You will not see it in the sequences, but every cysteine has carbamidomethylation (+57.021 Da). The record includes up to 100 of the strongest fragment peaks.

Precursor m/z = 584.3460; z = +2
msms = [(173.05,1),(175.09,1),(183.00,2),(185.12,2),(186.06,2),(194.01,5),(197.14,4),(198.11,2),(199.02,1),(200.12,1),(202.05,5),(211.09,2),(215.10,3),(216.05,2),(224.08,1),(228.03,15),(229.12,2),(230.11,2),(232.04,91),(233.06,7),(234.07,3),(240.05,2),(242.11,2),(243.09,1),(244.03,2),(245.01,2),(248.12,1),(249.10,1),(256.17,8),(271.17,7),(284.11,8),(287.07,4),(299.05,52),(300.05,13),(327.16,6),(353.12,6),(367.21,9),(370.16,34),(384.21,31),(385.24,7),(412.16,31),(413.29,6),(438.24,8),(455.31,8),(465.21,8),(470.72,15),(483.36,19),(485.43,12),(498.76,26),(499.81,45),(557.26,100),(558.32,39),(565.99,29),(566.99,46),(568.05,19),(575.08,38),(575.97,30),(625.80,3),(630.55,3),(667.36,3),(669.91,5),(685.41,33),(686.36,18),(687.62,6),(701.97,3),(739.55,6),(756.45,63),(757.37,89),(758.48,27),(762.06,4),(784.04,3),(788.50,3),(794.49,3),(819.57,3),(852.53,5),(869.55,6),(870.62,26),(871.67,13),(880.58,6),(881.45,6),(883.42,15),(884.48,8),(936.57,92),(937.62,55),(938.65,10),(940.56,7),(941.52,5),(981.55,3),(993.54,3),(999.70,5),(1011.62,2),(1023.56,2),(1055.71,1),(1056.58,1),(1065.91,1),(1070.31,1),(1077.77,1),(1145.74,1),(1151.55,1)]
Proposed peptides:
  INALAKPIDGR (confident, 99%)
Molecular formula: C51H90N16O15
Error: +0.2 ppm
Bonds covered: 7 of 10
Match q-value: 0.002
Precursor neutral mass: 1166.677 Da
Specificity: one end was not made by the enzyme
Residues whose order the peaks leave open: I1-N2, P7-D9
Peaks accounted for: 175.09 y1 | 232.04 y2 | 557.26 y5 | 685.41 y6 | 756.45 y7 | 869.55 y8 | 940.56 y9 | 470.72 y9++ | 228.03 b2 | 299.05 b3 | 412.16 b4 | 483.36 b5 | 936.57 b9 | 993.54 b10 | 215.10 y2-NH3 | 667.36 y6-H2O | 852.53 y8-NH3 | 211.09 b2-NH3 | 465.21 b5-H2O | 271.17 a3 | 384.21 a4 | 455.31 a5 | 575.08 p-H2O++ | 413.29 b4 isotope | 558.32 y5 isotope | 686.36 y6 isotope | 937.62 b9 isotope

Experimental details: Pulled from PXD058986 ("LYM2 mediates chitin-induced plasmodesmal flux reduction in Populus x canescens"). The sample analysed here came from Populus tremula x Populus alba. Conditions of this sample: strain: INRA 717-1B4; material: leaf; extract: chitin bead affinity pull-down, SDS-PAGE gel slice in-gel tryptic digest. Digestion protease: trypsin. The spectra were recorded on LTQ Orbitrap Velos. Fragments were measured at unit resolution, so match them within 0.5 m/z.